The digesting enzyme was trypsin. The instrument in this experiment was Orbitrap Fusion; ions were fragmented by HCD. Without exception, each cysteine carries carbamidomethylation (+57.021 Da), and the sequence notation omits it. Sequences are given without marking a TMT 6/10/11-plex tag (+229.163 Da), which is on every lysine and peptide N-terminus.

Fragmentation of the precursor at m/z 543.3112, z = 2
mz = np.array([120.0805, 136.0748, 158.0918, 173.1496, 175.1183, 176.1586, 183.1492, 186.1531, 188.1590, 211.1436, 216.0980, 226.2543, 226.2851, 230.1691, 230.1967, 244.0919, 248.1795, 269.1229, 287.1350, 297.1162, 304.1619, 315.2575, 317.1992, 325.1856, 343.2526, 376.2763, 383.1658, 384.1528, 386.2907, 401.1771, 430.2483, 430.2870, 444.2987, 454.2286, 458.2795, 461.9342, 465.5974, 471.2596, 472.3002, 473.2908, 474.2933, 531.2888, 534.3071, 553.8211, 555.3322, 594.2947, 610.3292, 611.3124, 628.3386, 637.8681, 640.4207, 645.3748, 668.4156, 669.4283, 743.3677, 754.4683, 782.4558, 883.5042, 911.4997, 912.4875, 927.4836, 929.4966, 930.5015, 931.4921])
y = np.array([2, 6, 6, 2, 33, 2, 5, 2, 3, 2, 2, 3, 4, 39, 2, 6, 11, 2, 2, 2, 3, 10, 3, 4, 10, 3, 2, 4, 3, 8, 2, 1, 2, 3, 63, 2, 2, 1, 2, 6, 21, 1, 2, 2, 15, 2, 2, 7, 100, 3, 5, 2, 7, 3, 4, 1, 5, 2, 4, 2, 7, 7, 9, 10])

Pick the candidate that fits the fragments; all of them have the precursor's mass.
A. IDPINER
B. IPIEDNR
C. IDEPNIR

A fits best.

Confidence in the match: 99%
Marked peaks:
- 175.1183: y1
- 304.1619: y2
- 531.2888: y4
- 628.3386: y5
- 743.3677: y6
- 343.2526: b1
- 458.2795: b2
- 555.3322: b3
- 668.4156: b4
- 782.4558: b5
- 911.4997: b6
- 158.0918: y1-NH3
- 287.1350: y2-NH3
- 401.1771: y3-NH3
- 610.3292: y5-H2O
- 611.3124: y5-NH3
- 315.2575: a1
- 430.2870: a2
- 640.4207: a4
- 754.4683: a5
- 883.5042: a6
- 534.3071: p-H2O^2+
- 183.1492: int. PI-CO
- 211.1436: int. PI
- 216.0980: int. NE-CO
- 244.0919: int. NE
- 325.1856: int. PIN
- 454.2286: int. PINE
- 230.1691: whole tag